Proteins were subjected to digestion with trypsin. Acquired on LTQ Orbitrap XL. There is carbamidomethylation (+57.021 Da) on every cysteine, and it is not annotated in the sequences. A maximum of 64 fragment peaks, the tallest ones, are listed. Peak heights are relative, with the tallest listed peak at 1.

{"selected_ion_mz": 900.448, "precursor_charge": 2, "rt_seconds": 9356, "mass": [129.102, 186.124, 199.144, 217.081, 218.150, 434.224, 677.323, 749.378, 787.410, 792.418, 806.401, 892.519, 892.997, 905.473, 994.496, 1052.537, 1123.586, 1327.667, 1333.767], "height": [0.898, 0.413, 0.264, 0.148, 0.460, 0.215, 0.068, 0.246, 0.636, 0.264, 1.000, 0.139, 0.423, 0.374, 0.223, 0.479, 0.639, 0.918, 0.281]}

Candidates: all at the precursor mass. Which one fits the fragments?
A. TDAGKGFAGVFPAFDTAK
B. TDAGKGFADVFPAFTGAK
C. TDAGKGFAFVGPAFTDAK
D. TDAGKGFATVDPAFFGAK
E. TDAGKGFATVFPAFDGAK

Answer: C

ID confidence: 0.99
Labelled peaks:
ion	m/z
y8	806.401
y13	1327.667
y1-H2O	129.102
y11	1123.586
y10	1052.537
y2	218.150
int. GK	186.124
y9	905.473
y16²⁺	792.418
y7	749.378
b10	994.496
y4	434.224
b2	217.081
b7	677.323